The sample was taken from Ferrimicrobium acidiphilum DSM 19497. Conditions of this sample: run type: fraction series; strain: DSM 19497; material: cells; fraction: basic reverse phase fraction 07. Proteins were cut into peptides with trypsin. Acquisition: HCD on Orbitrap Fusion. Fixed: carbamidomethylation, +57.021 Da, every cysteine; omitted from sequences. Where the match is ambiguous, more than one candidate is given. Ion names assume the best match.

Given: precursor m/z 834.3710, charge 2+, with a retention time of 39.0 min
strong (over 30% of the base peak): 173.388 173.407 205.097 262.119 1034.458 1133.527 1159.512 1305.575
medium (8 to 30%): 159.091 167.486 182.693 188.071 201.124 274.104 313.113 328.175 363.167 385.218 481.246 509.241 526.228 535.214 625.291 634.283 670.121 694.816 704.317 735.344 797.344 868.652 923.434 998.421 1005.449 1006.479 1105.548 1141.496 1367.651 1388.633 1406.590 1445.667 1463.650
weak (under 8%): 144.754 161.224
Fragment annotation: immonium W 159.091; y1 205.097; y2 262.119; int(GDT) 274.104; y3 363.167; a4 481.246; b4 509.241; int(PEGGGQ) 526.228; y5 535.214; y6 634.283; b10 1034.458; b11 1133.527; y12-H2O 1141.496; y12 1159.512; b13 1305.575; b15 1463.650
Call: TPFYPEGGGQVGDTGW (0.90)
Modifications: none
Elemental formula: C76H102N18O25
Bonds covered: 6 of 15
From protein: Alanine--tRNA ligase (alaS, A0A0D8FXD1)
Taxon: Ferrimicrobium acidiphilum
Measured neutral mass: 1666.727 Da
Termini: one end was not made by the enzyme